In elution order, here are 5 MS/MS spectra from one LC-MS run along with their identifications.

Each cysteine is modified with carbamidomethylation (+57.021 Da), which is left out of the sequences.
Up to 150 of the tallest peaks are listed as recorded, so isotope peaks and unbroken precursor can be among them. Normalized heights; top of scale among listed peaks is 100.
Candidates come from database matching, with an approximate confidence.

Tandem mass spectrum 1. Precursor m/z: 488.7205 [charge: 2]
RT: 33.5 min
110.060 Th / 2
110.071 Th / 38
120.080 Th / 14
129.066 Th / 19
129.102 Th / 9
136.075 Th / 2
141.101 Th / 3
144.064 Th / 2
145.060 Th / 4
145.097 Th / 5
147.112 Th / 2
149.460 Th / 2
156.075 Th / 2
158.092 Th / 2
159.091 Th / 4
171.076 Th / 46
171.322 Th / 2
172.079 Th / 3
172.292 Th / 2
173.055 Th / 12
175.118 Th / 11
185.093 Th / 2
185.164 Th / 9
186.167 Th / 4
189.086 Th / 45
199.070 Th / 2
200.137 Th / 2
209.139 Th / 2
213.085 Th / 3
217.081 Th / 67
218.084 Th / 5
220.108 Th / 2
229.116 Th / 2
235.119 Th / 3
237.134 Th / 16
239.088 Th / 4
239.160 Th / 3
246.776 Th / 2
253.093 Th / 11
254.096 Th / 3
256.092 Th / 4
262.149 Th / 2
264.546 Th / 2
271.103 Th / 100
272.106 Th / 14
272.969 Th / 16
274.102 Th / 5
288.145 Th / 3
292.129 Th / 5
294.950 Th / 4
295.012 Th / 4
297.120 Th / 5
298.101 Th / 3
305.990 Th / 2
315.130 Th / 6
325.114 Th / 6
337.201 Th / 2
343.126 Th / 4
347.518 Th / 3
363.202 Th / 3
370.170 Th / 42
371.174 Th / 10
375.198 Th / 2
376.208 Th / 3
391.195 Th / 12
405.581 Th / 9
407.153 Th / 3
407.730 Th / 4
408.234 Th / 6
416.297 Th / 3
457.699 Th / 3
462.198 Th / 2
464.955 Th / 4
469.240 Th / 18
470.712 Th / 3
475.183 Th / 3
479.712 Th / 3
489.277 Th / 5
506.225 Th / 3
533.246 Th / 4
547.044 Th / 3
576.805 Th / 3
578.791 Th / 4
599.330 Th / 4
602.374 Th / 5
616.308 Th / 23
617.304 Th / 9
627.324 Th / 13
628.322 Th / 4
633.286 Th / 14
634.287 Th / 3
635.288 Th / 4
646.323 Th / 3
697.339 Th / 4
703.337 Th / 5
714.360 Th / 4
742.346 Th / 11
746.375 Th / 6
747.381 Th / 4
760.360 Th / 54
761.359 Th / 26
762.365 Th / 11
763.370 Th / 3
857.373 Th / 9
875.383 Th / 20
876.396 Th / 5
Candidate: TDGSFVVHD
How sure: 99%
Modifications: none
Explained intensity: 63%
Protein match: Endoplasmic reticulum membrane protein complex subunit 7 (EMC7, Q9NPA0)
Residues whose order the peaks leave open: H8-D9
Fragment assignments: y2+ 271.103; b2+ 217.081; y7+ 760.360; a2+ 189.086; y3+ 370.170; imm(H) 110.071; y7+ isotope 761.359; y5+ 616.308; y8+ 875.383; y4+ 469.240; VH internal 237.134; imm(F) 120.080; y2+ isotope 272.106; DG internal 173.055; GSFV internal 391.195; y7+ 2nd isotope 762.365; y7-H2O+ 742.346; y2-H2O+ 253.093; y3+ isotope 371.174; y8-H2O+ 857.373; y6+ 703.337; b2+ isotope 218.084; GSF internal 292.129; b3+ 274.102; b3-H2O+ 256.092; GS internal 145.060; b4-H2O+ 343.126; y4++ 235.119; y7+ 3rd isotope 763.370; parent-H2O++ 479.712; DGSF internal 407.153; y2-H2O+ isotope 254.096; VH-CO internal 209.139; b2-H2O+ 199.070

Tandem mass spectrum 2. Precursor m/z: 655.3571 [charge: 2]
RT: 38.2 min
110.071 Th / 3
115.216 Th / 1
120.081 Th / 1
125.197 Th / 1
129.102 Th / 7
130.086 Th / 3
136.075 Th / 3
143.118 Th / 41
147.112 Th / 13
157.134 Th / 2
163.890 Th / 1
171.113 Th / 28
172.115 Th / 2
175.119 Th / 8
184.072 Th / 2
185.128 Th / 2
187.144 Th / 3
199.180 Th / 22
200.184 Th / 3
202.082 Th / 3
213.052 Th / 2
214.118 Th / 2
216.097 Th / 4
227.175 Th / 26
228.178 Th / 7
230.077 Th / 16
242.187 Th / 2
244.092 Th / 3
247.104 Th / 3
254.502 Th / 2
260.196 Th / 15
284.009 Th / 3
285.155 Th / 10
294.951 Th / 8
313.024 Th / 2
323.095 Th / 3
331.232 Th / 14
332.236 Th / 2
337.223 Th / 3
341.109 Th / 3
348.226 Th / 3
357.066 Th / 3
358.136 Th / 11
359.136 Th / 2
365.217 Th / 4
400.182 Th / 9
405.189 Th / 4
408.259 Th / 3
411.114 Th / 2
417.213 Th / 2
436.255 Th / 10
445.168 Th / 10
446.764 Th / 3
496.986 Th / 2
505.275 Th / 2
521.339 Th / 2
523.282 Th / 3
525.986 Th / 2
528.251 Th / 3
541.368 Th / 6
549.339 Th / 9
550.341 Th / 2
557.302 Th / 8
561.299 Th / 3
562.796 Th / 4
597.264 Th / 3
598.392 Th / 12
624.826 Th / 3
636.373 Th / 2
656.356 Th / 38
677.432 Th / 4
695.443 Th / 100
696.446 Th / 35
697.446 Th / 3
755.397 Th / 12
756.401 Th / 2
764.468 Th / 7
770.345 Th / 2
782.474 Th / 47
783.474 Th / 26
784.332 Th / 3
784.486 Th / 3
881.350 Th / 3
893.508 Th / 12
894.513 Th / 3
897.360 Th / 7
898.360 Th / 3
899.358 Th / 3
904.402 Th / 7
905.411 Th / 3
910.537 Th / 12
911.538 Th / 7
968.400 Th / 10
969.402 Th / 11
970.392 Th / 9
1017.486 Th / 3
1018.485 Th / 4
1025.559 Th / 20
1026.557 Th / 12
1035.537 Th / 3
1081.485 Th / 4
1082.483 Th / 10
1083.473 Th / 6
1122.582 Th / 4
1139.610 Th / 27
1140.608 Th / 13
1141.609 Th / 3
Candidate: AVNDQSPGPLALK
How sure: 99%
Modifications: none
Explained intensity: 66%
Protein match: ER membrane protein complex subunit 9 (EMC9, Q9Y3B6)
Residues whose order the peaks leave open: A1-V2, P9-L10
Fragment assignments: y7+ 695.443; y8+ 782.474; a2+ 143.118; y7+ isotope 696.446; b2+ 171.113; y11+ 1139.610; y8+ isotope 783.474; y10+ 1025.559; ND internal 230.077; y2+ 260.196; y3+ 331.232; y1+ 147.112; y11+ isotope 1140.608; y10+ isotope 1026.557; y9-NH3+ 893.508; y9+ 910.537; y6+ 598.392; NDQ internal 358.136; NDQS internal 445.168; b3+ 285.155; PGPLA internal 436.255; PGPLAL internal 549.339; b4+ 400.182; y8-H2O+ 764.468; y1-H2O+ 129.102; y9+ isotope 911.538; y5+ 541.368; PGPL internal 365.217; y11-NH3+ 1122.582; QS internal 216.097; y7+ 2nd isotope 697.446; y1-NH3+ 130.086; y9-NH3+ isotope 894.513; ND-CO internal 202.082; y11-H2O++ 561.299; b6-H2O+ 597.264; DQ internal 244.092; y9-H2O++ 446.764; y7++ 348.226; y11+ 2nd isotope 1141.609; LA internal 185.128; b2+ isotope 172.115; VN internal 214.118; PGPLAL internal isotope 550.341; y2-H2O+ 242.187; LA-CO internal 157.134; y3+ isotope 332.236; NDQ internal isotope 359.136

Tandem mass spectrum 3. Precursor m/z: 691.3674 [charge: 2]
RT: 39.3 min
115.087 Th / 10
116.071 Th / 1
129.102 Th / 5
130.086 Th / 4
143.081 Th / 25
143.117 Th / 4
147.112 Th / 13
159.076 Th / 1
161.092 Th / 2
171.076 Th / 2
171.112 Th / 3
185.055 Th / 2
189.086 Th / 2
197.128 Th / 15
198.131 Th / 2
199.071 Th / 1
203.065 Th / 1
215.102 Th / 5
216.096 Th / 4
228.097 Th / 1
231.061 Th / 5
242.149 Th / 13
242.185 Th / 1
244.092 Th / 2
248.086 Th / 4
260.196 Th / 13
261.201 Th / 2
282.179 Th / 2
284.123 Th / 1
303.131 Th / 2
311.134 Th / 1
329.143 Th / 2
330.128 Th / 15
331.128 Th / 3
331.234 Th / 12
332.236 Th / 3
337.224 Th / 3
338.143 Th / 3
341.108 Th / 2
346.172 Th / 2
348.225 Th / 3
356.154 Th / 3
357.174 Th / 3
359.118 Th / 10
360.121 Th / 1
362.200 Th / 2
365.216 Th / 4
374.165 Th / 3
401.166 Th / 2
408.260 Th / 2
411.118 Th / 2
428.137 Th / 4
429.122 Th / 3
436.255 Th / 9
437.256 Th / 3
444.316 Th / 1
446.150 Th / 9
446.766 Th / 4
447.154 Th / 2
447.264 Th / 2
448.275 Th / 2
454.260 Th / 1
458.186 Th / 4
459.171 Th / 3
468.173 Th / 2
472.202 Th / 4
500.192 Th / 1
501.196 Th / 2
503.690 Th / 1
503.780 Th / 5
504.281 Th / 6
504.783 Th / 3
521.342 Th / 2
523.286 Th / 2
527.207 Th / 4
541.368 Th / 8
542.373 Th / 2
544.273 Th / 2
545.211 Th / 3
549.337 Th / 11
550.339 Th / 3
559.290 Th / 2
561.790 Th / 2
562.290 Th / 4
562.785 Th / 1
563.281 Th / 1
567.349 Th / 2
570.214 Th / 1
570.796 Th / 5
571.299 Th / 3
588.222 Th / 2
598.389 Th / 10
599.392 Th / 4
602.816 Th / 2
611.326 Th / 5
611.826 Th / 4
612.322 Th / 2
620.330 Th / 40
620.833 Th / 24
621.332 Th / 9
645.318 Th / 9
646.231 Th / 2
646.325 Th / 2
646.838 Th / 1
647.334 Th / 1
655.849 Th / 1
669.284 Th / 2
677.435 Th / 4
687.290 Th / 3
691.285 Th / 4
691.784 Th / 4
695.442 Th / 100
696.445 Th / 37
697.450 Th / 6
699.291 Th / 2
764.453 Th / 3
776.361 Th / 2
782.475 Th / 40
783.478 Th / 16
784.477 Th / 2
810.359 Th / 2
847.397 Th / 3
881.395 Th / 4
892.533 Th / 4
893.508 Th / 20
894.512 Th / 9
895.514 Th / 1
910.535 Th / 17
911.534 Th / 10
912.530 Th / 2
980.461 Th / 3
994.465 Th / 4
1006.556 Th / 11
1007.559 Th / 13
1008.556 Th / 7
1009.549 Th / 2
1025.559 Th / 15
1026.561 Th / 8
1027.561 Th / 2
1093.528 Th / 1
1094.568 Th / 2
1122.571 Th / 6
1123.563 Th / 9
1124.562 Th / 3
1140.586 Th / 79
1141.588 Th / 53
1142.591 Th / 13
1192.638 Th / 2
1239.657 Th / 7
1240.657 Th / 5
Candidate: AAVN[+0.9840]DQSPGPLALK
How sure: 99%
Modifications: deamidation on N4
Explained intensity: 80%
Protein match: ER membrane protein complex subunit 9 (EMC9, Q9Y3B6)
Residues whose order the peaks leave open: none
Fragment assignments: y7+ 695.442; y11+ 1140.586; y11+ isotope 1141.588; y8+ 782.475; y12++ 620.330; y7+ isotope 696.445; b2+ 143.081; y12++ isotope 620.833; y9-NH3+ 893.508; y9+ 910.535; y8+ isotope 783.478; y10+ 1025.559; VN[+0.9840]D internal 330.128; y2+ 260.196; y11+ 2nd isotope 1142.591; y1+ 147.112; b3+ 242.149; y3+ 331.234; PGPLAL internal 549.337; y6+ 598.389; N[+0.9840]DQ internal 359.118; a2+ 115.087; y9+ isotope 911.534; y9-NH3+ isotope 894.512; PGPLA internal 436.255; y12++ 2nd isotope 621.332; N[+0.9840]DQS internal 446.150; y11-NH3+ 1123.563; y5+ 541.368; y10+ isotope 1026.561; y12+ 1239.657; y11-H2O+ 1122.571; y10-H2O++ 504.281; y7+ 2nd isotope 697.450; VN[+0.9840] internal 215.102; y11++ 570.796; N[+0.9840]D internal 231.061; y12+ isotope 1240.657; y1-H2O+ 129.102; y12-H2O++ 611.326; y9-H2O++ 446.766; y1-NH3+ 130.086; PGPL internal 365.216; y12-H2O++ isotope 611.826; AV-CO internal 143.117; b5+ 472.202; QS internal 216.096; VN[+0.9840]DQ internal 458.186; y6+ isotope 599.392; VN[+0.9840]D internal isotope 331.128; b7+ 687.290; y11-NH3+ isotope 1124.562; y7++ 348.225; PGPLAL internal isotope 550.339; AV internal 171.112; y10-H2O++ isotope 504.783; y3+ isotope 332.236; PGPLA internal isotope 437.256; b4+ 357.174; y11++ isotope 571.299; b7-H2O+ 669.284; y9+ 2nd isotope 912.530; y11-H2O++ 561.790; y9-H2O++ isotope 447.264; y5+ isotope 542.373; DQ internal 244.092; y8+ 2nd isotope 784.477; y10+ 2nd isotope 1027.561; y12-H2O++ 2nd isotope 612.322; PLA internal 282.179; AVN[+0.9840]D internal 401.166; N[+0.9840]DQS internal isotope 447.154; y2+ isotope 261.201; y2-H2O+ 242.185; y9-NH3+ 2nd isotope 895.514; y13++ 655.849; N[+0.9840]DQ internal isotope 360.121; y4+ 444.316; N[+0.9840]D-CO internal 203.065; y13-H2O++ 646.838; y13-H2O++ isotope 647.334
Probably co-isolated: MM[+15.9949]QEQMTGAAMAMPADTNK [z=3] - y3+ 362.200; y6+ 645.318; y7+ 776.361; y8+ 847.397

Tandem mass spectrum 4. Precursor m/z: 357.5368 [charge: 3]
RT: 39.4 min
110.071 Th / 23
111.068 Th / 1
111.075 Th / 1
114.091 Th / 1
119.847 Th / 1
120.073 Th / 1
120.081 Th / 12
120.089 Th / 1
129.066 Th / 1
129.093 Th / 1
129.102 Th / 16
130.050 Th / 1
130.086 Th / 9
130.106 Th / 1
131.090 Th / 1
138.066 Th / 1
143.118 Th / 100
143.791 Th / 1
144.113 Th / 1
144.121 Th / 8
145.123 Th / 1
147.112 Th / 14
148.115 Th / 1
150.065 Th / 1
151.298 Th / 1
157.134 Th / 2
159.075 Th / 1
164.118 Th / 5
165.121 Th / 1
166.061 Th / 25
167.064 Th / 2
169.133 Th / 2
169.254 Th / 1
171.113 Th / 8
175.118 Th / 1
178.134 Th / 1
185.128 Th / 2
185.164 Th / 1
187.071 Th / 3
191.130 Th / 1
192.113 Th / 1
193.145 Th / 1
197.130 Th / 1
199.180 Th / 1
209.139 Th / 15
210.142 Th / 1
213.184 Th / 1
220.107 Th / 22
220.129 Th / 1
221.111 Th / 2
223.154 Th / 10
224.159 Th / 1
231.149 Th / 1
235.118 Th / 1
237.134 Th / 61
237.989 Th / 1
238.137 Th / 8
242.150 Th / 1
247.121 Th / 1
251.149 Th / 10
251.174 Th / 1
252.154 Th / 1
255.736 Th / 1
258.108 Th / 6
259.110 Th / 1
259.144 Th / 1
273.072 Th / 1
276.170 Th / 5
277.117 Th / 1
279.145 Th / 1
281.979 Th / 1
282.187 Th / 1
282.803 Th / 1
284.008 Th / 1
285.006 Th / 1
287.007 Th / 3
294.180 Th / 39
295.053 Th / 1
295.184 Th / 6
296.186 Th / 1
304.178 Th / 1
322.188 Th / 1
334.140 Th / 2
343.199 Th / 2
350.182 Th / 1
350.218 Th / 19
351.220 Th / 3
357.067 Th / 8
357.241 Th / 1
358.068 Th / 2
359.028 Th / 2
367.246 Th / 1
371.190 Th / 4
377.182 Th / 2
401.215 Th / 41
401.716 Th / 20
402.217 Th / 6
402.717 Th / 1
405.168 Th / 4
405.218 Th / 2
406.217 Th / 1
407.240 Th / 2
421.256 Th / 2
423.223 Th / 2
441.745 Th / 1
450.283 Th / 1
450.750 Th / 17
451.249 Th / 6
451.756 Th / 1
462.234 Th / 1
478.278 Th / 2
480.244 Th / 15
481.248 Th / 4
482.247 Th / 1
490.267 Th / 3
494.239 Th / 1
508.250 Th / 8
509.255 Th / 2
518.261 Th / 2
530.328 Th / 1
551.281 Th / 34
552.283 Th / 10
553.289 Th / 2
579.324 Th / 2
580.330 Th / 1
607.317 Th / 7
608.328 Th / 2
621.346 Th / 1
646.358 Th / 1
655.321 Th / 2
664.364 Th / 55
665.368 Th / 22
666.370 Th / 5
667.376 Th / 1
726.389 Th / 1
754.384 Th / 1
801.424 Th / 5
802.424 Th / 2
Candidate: GIVHIAGEFK
How sure: 99%
Modifications: none
Explained intensity: 82%
Protein match: ER membrane protein complex subunit 5 (MMGT1, Q8N4V1)
Residues whose order the peaks leave open: G1-I2
Fragment assignments: a2+ 143.118; VH internal 237.134; y6+ 664.364; y7++ 401.215; y2+ 294.180; y5+ 551.281; imm(H) 110.071; y6+ isotope 665.368; y7++ isotope 401.716; IVH internal 350.218; y8++ 450.750; y1-H2O+ 129.102; y4+ 480.244; VH-CO internal 209.139; y1+ 147.112; imm(F) 120.081; HI-CO internal 223.154; HI internal 251.149; y5+ isotope 552.283; y1-NH3+ 130.086; b2+ 171.113; a2+ isotope 144.121; VH internal isotope 238.137; y8++ isotope 451.249; AGE internal 258.108; y2+ isotope 295.184; y7++ 2nd isotope 402.217; y7+ 801.424; y6+ 2nd isotope 666.370; y2-H2O+ 276.170; y4+ isotope 481.248; IAGE internal 371.190; IVH internal isotope 351.220; GE internal 187.071; b4+ 407.240; GEF internal 334.140; y7+ isotope 802.424; VHIA internal 421.256; y5+ 2nd isotope 553.289; IA internal 185.128; y3+ 423.223; IA-CO internal 157.134; HI internal isotope 252.154; IAG internal 242.150; y6-H2O+ 646.358; HIA internal 322.188; y7++ 3rd isotope 402.717; HI-CO internal isotope 224.159; y2+ 2nd isotope 296.186; AG internal 129.066; y4+ 2nd isotope 482.247; y4-H2O+ 462.234; imm(H) isotope 111.075; VH-CO internal isotope 210.142; y1-H2O+ isotope 130.106; y8-H2O++ 441.745; GE-CO internal 159.075; y6+ 3rd isotope 667.376; AGE internal isotope 259.110; y1+ isotope 148.115; EF internal 277.117; a2+ 2nd isotope 145.123; y1-NH3+ isotope 131.090

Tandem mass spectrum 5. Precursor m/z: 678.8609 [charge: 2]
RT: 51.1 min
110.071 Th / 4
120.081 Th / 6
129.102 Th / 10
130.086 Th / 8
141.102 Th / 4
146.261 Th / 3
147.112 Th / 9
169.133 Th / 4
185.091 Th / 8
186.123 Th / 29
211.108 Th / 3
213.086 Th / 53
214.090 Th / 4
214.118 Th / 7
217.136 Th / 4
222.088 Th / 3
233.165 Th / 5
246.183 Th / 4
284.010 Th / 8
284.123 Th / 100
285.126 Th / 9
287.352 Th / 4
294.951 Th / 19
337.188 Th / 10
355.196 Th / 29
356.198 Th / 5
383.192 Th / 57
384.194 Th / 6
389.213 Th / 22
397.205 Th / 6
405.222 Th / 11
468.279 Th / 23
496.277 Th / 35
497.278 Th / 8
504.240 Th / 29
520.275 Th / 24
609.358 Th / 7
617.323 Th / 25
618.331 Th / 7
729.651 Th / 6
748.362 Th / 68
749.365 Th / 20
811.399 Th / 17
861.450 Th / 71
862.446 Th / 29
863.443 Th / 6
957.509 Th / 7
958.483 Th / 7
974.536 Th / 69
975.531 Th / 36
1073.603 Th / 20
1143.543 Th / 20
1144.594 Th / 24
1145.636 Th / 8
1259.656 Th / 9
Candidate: PDAVLIMLDNQK
How sure: 99%
Modifications: none
Explained intensity: 77%
Protein match: ER membrane protein complex subunit 9 (EMC9, Q9Y3B6)
Residues whose order the peaks leave open: N10-Q11
Fragment assignments: b3+ 284.123; y7+ 861.450; y8+ 974.536; y6+ 748.362; b4+ 383.192; b2+ 213.086; y8+ isotope 975.531; b5+ 496.277; a4+ 355.196; y4+ 504.240; y7+ isotope 862.446; y5+ 617.323; a5+ 468.279; y3+ 389.213; y9+ 1073.603; y6+ isotope 749.365; y1-H2O+ 129.102; b3+ isotope 285.126; y11+ 1259.656; y1+ 147.112; a2+ 185.091; y1-NH3+ 130.086; b5+ isotope 497.278; y5+ isotope 618.331; y8-NH3+ 957.509; b6+ 609.358; y7+ 2nd isotope 863.443; b4+ isotope 384.194; a4+ isotope 356.198; b2+ isotope 214.090

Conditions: Sample organism: Homo sapiens. Precursor fragmentation: HCD.